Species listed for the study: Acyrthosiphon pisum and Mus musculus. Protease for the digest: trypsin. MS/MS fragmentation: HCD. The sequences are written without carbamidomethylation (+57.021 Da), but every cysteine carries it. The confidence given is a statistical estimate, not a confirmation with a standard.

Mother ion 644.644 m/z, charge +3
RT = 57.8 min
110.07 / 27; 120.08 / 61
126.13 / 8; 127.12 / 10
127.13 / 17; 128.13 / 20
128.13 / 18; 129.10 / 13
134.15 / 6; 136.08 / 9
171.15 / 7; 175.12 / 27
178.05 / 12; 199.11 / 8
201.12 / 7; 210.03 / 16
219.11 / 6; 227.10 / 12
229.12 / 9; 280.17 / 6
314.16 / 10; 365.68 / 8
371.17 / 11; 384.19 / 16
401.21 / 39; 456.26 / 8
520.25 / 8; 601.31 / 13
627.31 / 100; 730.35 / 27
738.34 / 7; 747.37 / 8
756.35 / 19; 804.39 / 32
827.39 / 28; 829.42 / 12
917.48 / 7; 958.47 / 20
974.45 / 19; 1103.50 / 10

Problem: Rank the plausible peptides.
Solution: CKVNVEVEFAEPEPER
Certainty: 0.99

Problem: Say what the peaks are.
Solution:
mz,ion
627.31,y5
120.08,F immonium
401.21,y3
827.39,y7
730.35,b6
175.12,y1
958.47,b8
974.45,y8
756.35,y6
384.19,y3-NH3
601.31,b5
829.42,b7
227.10,internal EP
371.17,b3-NH3
1103.50,y9
314.16,y5 2+
229.12,internal VE
199.11,internal EP-CO
365.68,b6 2+
201.12,internal VE-CO
738.34,y6-H2O
219.11,internal FA

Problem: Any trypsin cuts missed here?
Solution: Cleavage did not occur after K2; the total is 1.

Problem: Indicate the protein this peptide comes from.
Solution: Titin (Ttn, A2ASS6, Mus musculus), residues 1649 to 1664.

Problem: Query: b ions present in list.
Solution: b5, b6, b7 and b8.